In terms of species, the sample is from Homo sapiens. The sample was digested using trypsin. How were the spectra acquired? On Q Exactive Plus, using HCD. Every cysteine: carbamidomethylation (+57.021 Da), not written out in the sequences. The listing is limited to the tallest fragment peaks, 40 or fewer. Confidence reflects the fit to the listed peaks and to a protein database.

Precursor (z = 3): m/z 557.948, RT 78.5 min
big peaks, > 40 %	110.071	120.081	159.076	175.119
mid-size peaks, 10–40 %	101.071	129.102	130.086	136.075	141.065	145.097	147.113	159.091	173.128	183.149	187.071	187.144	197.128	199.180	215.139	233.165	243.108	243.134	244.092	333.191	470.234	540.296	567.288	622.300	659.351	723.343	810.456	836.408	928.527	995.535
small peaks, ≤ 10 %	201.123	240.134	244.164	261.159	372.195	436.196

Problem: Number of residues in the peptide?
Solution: It has 15 residues.

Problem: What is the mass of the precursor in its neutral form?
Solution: 1670.822 Da, obtained as 3 × (m/z − 1.00728).

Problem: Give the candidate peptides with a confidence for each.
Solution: DAGLWHGVLTSVM(ox)NR - 0.99

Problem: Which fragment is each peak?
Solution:
* 110.071 = imm H
* 159.076 = a2
* 175.119 = y1
* 187.071 = b2
* 244.092 = b3
* 159.091 = imm W
* 723.343 = y6
* 836.408 = b8
* 622.300 = y5
* 436.196 = y3

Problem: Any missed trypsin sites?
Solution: Zero missed sites.